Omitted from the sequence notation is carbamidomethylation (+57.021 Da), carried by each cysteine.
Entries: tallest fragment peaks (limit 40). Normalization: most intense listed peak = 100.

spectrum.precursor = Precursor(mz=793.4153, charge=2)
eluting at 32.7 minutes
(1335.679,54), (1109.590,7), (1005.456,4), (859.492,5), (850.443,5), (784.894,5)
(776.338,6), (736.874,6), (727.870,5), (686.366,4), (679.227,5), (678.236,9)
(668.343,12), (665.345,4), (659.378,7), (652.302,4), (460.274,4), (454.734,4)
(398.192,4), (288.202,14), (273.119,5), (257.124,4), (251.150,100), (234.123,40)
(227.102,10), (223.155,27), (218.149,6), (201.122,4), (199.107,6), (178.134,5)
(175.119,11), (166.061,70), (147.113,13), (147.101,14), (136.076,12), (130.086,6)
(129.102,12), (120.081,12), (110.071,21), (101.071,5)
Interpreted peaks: 147.113 y1, 218.149 y2, 460.274 y4, 659.378 y6, 859.492 y8, 1109.590 y10, 1335.679 y12, 668.343 y12++, 736.874 y13++, 251.150 b2, 129.102 y1-H2O, 130.086 y1-NH3, 201.122 y2-NH3, 727.870 y13-H2O++, 223.155 a2, 784.894 precursor-NH3++, 199.107 int(PE-CO), 227.102 int(PE), 101.071 imm. Q, 110.071 imm. H, 136.076 imm. Y
First choice: IHPESYSLAQELAK
Confidence in the match: 99%
Mods: none | Calculated monoisotopic mass: 1584.8148 Da | Error: +0.8 ppm | Measured neutral mass: 1584.816 Da

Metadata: Source species: Arabidopsis thaliana. Experimental condition: material: anthers; time: flower stage 12-15; genotype: QQS overexpression (35S:QQS-GFP); extract: anti-GFP immunoprecipitation. Digestion was done with trypsin. MS2 spectra: HCD, acquired on LTQ.